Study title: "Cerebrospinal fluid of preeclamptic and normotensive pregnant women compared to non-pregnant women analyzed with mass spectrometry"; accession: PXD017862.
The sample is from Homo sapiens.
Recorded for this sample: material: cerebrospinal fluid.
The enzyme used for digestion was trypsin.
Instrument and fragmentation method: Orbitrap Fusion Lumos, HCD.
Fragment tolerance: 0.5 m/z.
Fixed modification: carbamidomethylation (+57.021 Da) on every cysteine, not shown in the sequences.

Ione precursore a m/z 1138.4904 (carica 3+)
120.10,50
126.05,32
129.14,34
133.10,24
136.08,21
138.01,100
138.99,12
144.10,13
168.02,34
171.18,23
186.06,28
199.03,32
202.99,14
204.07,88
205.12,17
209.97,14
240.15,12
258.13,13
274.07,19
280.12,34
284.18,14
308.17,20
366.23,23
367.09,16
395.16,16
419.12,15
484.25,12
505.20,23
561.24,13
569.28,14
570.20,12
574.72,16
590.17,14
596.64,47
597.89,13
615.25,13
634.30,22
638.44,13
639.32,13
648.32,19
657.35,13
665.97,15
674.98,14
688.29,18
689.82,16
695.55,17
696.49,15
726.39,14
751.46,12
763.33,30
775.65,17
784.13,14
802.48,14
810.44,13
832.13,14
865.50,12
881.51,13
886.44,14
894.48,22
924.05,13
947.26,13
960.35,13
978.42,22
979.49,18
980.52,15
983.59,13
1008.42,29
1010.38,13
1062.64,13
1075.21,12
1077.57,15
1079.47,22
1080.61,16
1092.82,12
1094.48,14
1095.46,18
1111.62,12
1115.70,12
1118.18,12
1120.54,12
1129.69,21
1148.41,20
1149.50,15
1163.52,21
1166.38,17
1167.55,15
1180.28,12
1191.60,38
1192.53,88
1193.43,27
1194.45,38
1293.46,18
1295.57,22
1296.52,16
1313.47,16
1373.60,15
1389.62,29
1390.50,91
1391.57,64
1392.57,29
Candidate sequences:
1) YSFLHDSQTSFCFSDSIPTPSNMEETQ(+0.98)QK as its M+1 isotope, probability 0.90
Chemical formula: C147H214N36O54S2
Calculated monoisotopic mass: 3411.4548 Da
Explained intensity: 37%
Cleavages seen: 13 of 28
Measured neutral mass: 3412.449 Da (M+1 peak)
Annotation: 120.10 is F immonium | 126.05 is b2++ | 129.14 is y1-H2O+ | 136.08 is Y immonium | 138.01 is y2++ | 258.13 is y2-NH3+ | 505.20 is y4+ | 596.64 is y10++ | 634.30 is y5+ | 648.32 is b5+ | 657.35 is b11++ | 763.33 is y6+ or b6+ | 894.48 is y7+ | 978.42 is b8+ | 1008.42 is y8+ | 1079.47 is b9+ | 1080.61 is b9+ isotope | 1095.46 is y9+ | 1192.53 is y10+ | 1193.43 is y10+ isotope | 1293.46 is y11+ | 1295.57 is b11-H2O+ | 1313.47 is b11+ | 1373.60 is y12-NH3+ | 1390.50 is y12+ or b24++